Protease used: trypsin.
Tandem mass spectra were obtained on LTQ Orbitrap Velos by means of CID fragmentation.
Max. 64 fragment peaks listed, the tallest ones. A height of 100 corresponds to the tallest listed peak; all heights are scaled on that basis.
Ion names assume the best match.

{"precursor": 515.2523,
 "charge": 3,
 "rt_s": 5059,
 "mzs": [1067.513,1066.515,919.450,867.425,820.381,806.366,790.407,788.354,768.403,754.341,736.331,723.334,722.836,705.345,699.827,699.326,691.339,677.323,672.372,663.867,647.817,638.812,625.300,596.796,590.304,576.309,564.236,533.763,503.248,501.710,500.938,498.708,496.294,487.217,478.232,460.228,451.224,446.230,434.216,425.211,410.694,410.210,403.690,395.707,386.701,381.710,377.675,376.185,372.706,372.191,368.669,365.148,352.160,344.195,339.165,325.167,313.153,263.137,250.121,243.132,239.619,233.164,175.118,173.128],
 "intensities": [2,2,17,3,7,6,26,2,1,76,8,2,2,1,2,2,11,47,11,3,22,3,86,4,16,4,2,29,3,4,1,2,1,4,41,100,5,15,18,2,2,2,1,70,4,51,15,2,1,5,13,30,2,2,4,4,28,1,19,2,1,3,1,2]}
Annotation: 250.121 = y_2 | 365.148 = y_3 | 478.232 = y_4 | 239.619 = y_4(2+) | 625.300 = y_5 | 313.153 = y_5(2+) | 754.341 = y_6 | 377.675 = y_6(2+) | 867.425 = y_7 | 434.216 = y_7(2+) | 596.796 = y_10(2+) | 722.836 = y_12(2+) | 352.160 = b_3 | 564.236 = b_5 | 677.323 = b_6 | 339.165 = b_6(2+) | 790.407 = b_7 | 395.707 = b_7(2+) | 919.450 = b_8 | 460.228 = b_8(2+) | 1066.515 = b_9 | 533.763 = b_9(2+) | 590.304 = b_10(2+) | 647.817 = b_11(2+) | 699.326 = b_12(2+) | 736.331 = y_6-18 | 368.669 = y_6-18(2+) | 425.211 = y_7-18(2+) | 386.701 = b_7-18(2+) | 451.224 = b_8-18(2+) | 638.812 = b_11-18(2+) | 243.132 = int LE | 376.185 = int FID | 699.827 = b_12(2+) iso1 | 723.334 = y_12(2+) iso1 | 1067.513 = b_9 iso1
Suggested sequence: VDHPDILEFIDCK
Conf.: confident, 99%
Mods: none | Chemical formula: C69H106N16O22S | Mass error: -2.4 ppm | Intensity explained: 82% | Backbone bonds with an ion: 10 of 12 | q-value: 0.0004 | Neutral mass: 1542.735 Da